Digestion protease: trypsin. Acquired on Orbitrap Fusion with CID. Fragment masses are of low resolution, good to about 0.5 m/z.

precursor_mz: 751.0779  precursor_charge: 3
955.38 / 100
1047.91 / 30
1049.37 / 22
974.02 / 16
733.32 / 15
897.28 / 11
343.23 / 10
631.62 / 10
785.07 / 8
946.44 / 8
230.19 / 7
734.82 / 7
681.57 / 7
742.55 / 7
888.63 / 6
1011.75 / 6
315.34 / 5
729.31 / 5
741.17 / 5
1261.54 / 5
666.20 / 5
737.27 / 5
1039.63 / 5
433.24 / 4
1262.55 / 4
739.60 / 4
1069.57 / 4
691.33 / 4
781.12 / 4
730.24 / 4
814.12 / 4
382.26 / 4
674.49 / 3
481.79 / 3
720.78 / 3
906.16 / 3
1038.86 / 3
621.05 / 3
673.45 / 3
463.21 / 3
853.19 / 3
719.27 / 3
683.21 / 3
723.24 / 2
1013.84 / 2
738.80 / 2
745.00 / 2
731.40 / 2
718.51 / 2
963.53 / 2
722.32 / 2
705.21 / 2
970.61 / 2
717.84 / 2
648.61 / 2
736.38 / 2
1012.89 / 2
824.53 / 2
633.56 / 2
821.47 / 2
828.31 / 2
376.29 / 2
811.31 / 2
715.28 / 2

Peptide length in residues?
A total of 20 residues.

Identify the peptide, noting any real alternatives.
[+229.1629]-LPSRPPLPGSGGSQSGAK[+42.0106]MR (confidence 0.99)

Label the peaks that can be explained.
{"955.38": "y19^2", "974.02": "b18^2", "897.28": "y18-H2O^2", "343.23": "b1", "631.62": "y13^2", "785.07": "y16^2", "315.34": "a1", "1261.54": "y13", "1262.55": "y13 13C", "691.33": "y6", "781.12": "b14^2", "853.19": "b16^2", "963.53": "y9", "736.38": "y15^2", "824.53": "b15^2"}

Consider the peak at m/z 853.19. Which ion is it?
Peak at m/z 853.19, assigned b16^2: the first 16 residues (LPSRPPLPGSGGSQSG), charge 2+.

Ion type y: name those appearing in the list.
y6, y9, y13, y15, y16 and y19.